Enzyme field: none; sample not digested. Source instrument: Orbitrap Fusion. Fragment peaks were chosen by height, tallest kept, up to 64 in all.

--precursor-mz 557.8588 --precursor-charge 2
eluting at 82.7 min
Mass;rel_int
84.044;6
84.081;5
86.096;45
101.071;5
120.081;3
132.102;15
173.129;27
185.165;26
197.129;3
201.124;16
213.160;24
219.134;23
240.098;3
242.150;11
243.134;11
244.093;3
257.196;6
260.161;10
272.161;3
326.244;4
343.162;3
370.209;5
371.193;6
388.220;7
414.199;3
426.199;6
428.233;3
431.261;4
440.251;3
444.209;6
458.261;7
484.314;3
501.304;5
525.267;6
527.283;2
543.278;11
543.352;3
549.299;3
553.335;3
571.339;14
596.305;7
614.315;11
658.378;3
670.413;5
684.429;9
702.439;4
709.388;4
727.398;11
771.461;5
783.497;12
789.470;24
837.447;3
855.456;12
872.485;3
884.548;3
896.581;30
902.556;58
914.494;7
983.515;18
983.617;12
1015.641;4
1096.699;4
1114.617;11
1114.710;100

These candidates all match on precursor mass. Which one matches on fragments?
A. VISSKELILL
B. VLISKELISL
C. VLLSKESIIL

B (VLISKELISL).

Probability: 99%
Identified fragments: 84.044 = immonium E-H2O; 84.081 = immonium K-NH3; 86.096 = immonium L/I; 132.102 = y1; 185.165 = a2; 201.124 = y2-H2O; 213.160 = b2; 219.134 = y2; 243.134 = int. EL; 326.244 = b3; 458.261 = int. ISKE; 484.314 = int. KELI; 670.413 = b6; 684.429 = y6-H2O; 702.439 = y6; 771.461 = y7-H2O; 783.497 = b7; 789.470 = y7; 884.548 = y8-H2O; 896.581 = b8; 902.556 = y8; 983.617 = b9; 1015.641 = y9; 1114.710 = parent
Apparently also in the isolation window: SLAGDVALQQL [z=2] - 260.161 = y2; 272.161 = b3; 388.220 = y3; 444.209 = b5; 501.304 = y4; 543.278 = b6; 614.315 = b7; 727.398 = b8; 855.456 = b9; 914.494 = y9; 983.515 = b10